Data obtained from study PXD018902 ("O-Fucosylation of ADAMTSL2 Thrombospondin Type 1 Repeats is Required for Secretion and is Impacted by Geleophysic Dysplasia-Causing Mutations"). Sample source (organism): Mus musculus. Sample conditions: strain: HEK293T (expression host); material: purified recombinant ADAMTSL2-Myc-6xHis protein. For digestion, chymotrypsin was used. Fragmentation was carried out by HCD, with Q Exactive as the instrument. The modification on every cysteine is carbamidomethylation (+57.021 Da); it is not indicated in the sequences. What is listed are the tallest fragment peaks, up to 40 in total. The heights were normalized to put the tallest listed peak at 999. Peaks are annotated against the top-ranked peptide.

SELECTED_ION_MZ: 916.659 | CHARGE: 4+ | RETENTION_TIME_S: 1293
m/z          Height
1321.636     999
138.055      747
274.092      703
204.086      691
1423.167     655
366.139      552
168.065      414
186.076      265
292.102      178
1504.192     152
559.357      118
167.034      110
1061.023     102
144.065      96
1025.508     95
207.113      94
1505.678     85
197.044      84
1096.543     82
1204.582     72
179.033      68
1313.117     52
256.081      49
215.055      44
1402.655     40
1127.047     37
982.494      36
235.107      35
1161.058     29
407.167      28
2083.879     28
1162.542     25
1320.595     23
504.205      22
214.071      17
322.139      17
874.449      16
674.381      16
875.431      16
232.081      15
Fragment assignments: no assignments
Best hit: none found
Neutral mass: 3662.607 Da